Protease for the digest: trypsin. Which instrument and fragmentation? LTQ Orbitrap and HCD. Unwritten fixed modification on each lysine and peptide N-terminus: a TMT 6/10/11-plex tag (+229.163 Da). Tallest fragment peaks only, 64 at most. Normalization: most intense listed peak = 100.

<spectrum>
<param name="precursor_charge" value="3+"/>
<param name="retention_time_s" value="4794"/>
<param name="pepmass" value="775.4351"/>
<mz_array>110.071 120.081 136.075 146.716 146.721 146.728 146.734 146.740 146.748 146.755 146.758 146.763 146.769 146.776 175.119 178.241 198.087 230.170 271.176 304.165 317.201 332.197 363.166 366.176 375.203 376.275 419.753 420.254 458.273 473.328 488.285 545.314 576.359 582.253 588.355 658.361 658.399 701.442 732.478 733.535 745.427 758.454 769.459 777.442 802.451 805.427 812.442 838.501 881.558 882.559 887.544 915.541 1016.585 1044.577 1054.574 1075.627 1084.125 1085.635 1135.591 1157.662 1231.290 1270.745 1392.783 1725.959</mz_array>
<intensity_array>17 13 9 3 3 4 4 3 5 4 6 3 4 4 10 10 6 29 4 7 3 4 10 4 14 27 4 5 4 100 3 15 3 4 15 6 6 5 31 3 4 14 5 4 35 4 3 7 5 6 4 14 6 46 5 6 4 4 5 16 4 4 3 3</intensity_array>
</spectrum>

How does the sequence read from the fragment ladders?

Taking the precursor at m/z 775.4351 with its charge of 3+, we get a neutral mass of 2323.283 Da.

Beginning at water plus a proton (19.018), read the y ions from the C-terminus:
y1 376.275: +357.257 = K(+229.16)
y2 473.328: +97.053 = P
y3 588.355: +115.027 = D
y4 701.442: +113.087 = L/I
y5 838.501: +137.059 = H
y7 1054.574: +216.073 = maybe D + T, or E + S; order not shown
From the final y ion to the whole peptide (MH+): 1269.72 = a gap of unknown composition

From a start of one proton (1.007), the b ions read from the N-terminal end:
b1 317.201: +316.194 = S with the terminal +229.16
b3 545.314: +228.113 = maybe D + L/I, or E + V, or M + P; order not shown
b4 658.399: +113.085 = L/I
b5 745.427: +87.028 = S
b6 802.451: +57.024 = G
b7 915.541: +113.090 = L/I
b8 1044.577: +129.036 = E
b9 1157.662: +113.085 = L/I
b10 1270.745: +113.083 = L/I

These singly charged ions give only part of the sequence: S[gap 228.113]LSGLELL[gap 216.073]HLDPK. Read L as L or I.

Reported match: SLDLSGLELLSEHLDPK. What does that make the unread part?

The gap of 228.113 is LD, calculated 228.111.
The gap of 216.073 is SE, calculated 216.075.
The whole peptide comes to 2323.304 Da, against 2323.283 measured.

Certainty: highly likely, 90%
What each peak is: 376.275 = y1 | 473.328 = y2 | 588.355 = y3 | 701.442 = y4 | 838.501 = y5 | 419.753 = y5^2+ | 1054.574 = y7 | 317.201 = b1 | 545.314 = b3 | 658.399 = b4 | 745.427 = b5 | 802.451 = b6 | 915.541 = b7 | 1044.577 = b8 | 1157.662 = b9 | 1270.745 = b10 | 812.442 = b13^2+ | 887.544 = a7 | 1016.585 = a8 | 366.176 = int(HLD) | 110.071 = H immonium | 230.170 = cleaved tag